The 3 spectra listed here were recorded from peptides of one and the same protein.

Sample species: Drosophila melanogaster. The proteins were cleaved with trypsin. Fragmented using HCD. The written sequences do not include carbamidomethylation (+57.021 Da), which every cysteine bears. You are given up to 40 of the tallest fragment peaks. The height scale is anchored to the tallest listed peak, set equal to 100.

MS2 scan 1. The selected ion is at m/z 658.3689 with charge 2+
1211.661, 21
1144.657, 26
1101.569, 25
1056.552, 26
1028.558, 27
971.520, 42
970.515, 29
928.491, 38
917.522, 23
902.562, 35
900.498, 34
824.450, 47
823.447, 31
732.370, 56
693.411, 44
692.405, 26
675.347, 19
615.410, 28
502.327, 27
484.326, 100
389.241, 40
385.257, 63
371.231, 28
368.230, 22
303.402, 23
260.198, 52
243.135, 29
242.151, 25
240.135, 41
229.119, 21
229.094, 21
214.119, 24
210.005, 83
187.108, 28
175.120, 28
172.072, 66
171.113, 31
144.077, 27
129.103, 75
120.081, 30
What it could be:
* NGGGGASSILIEKL (0.99)
Peak assignments:
1211.661, 21 <?>
1144.657, 26 <y12>
1101.569, 25 <?>
1056.552, 26 <?>
1028.558, 27 <?>
971.520, 42 <?>
970.515, 29 <?>
928.491, 38 <?>
917.522, 23 <?>
902.562, 35 <y8>
900.498, 34 <?>
824.450, 47 <?>
823.447, 31 <?>
732.370, 56 <?>
693.411, 44 <?>
692.405, 26 <?>
675.347, 19 <?>
615.410, 28 <y5>
502.327, 27 <y4>
484.326, 100 <?>
389.241, 40 <y3>
385.257, 63 <?>
371.231, 28 <y3-H2O>
368.230, 22 <?>
303.402, 23 <?>
260.198, 52 <y2>
243.135, 29 <?>
242.151, 25 <?>
240.135, 41 <?>
229.119, 21 <?>
229.094, 21 <b3>
214.119, 24 <?>
210.005, 83 <?>
187.108, 28 <?>
175.120, 28 <?>
172.072, 66 <b2>
171.113, 31 <?>
144.077, 27 <a2>
129.103, 75 <?>
120.081, 30 <?>

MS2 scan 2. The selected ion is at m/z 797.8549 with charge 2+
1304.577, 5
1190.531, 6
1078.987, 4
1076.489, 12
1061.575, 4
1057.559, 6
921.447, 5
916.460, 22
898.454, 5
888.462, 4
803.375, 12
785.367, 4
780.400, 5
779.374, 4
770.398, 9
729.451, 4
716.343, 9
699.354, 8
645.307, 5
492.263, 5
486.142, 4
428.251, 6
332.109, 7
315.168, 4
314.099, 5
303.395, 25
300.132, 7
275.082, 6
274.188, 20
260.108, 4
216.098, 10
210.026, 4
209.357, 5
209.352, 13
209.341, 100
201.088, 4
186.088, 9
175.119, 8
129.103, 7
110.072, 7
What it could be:
* KGELGCASICNGGGGAS (0.99)
Peak assignments:
1304.577, 5 <b13>
1190.531, 6 <b11>
1078.987, 4 <?>
1076.489, 12 <b10>
1061.575, 4 <?>
1057.559, 6 <?>
921.447, 5 <?>
916.460, 22 <b9>
898.454, 5 <b9-H2O>
888.462, 4 <a9>
803.375, 12 <b8>
785.367, 4 <b8-H2O>
780.400, 5 <?>
779.374, 4 <?>
770.398, 9 <?>
729.451, 4 <?>
716.343, 9 <b7>
699.354, 8 <?>
645.307, 5 <b6>
492.263, 5 <?>
486.142, 4 <?>
428.251, 6 <b4>
332.109, 7 <?>
315.168, 4 <b3>
314.099, 5 <?>
303.395, 25 <?>
300.132, 7 <?>
275.082, 6 <?>
274.188, 20 <?>
260.108, 4 <?>
216.098, 10 <y3-H2O>
210.026, 4 <?>
209.357, 5 <?>
209.352, 13 <?>
209.341, 100 <?>
201.088, 4 <?>
186.088, 9 <GGA internal>
175.119, 8 <?>
129.103, 7 <?>
110.072, 7 <?>

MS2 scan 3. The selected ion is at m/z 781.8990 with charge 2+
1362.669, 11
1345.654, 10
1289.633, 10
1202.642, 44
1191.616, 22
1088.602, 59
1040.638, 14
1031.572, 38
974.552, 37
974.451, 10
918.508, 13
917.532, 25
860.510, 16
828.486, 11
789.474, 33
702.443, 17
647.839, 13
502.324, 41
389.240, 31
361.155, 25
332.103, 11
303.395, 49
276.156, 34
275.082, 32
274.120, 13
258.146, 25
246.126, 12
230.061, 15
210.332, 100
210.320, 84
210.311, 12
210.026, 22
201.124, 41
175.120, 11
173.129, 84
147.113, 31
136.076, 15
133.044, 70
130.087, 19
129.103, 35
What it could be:
* SICNGGGGASSILIEK (0.99)
Peak assignments:
1362.669, 11 <y14>
1345.654, 10 <y14-NH3>
1289.633, 10 <?>
1202.642, 44 <y13>
1191.616, 22 <?>
1088.602, 59 <y12>
1040.638, 14 <?>
1031.572, 38 <y11>
974.552, 37 <y10>
974.451, 10 <?>
918.508, 13 <?>
917.532, 25 <y9>
860.510, 16 <y8>
828.486, 11 <?>
789.474, 33 <y7>
702.443, 17 <y6>
647.839, 13 <?>
502.324, 41 <y4>
389.240, 31 <y3>
361.155, 25 <b3>
332.103, 11 <CNG internal>
303.395, 49 <?>
276.156, 34 <y2>
275.082, 32 <CN internal>
274.120, 13 <IC internal>
258.146, 25 <y2-H2O>
246.126, 12 <IC-CO internal>
230.061, 15 <?>
210.332, 100 <?>
210.320, 84 <?>
210.311, 12 <?>
210.026, 22 <?>
201.124, 41 <b2>
175.120, 11 <?>
173.129, 84 <a2>
147.113, 31 <y1>
136.076, 15 <?>
133.044, 70 <C(cam) immonium>
130.087, 19 <y1-NH3>
129.103, 35 <y1-H2O>

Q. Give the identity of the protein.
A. Acetyl-CoA acetyltransferase 1, isoform A (Acat1, Q9W3N9).

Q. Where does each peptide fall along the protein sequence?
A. KGELGCASICNGGGGAS (387-403), SICNGGGGASSILIEK (394-409), NGGGGASSILIEKL (397-410).

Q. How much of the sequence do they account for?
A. covered=24; length=410 residues; coverage=6%